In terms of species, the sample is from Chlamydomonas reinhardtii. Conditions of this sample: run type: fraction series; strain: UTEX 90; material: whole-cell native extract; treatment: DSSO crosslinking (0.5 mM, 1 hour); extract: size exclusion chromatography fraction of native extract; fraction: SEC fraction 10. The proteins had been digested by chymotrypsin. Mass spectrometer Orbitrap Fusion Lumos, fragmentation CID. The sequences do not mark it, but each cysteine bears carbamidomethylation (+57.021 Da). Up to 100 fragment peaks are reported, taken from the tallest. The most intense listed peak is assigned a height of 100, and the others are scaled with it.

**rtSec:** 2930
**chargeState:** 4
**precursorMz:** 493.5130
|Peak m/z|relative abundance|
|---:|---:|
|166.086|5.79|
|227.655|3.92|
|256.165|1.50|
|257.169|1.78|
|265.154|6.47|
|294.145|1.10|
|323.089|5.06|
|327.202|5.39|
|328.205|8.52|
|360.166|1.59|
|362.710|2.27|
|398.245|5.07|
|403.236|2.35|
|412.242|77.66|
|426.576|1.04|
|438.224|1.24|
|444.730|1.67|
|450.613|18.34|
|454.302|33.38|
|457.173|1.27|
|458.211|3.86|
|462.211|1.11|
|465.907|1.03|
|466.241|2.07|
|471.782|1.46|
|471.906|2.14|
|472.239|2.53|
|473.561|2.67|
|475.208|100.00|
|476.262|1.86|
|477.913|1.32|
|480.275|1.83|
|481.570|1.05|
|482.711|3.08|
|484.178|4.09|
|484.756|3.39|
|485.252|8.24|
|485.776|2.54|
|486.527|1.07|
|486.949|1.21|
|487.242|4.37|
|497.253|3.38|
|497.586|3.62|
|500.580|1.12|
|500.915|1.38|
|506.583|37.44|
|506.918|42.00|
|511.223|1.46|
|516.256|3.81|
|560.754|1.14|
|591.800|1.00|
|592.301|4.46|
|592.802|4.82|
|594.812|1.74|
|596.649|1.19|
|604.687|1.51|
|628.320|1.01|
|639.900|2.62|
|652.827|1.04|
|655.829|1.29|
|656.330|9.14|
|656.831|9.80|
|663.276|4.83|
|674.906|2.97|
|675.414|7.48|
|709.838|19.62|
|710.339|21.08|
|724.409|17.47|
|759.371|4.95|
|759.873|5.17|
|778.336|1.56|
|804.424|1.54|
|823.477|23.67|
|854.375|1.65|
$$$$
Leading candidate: AEGKAPRFYPADDVPKPL
Reliability: 55%
Precursor neutral mass: 1970.023 Da
Assignments: 454.302 y4, 227.655 y4^2+, 476.262 y9^2+, 594.812 b11^2+, 709.838 b13^2+, 473.561 b13^3+, 759.371 b14^2+, 506.583 b14^3+, 506.918 b14^3+ M+1, 710.339 b13^2+ M+1, 759.873 b14^2+ M+1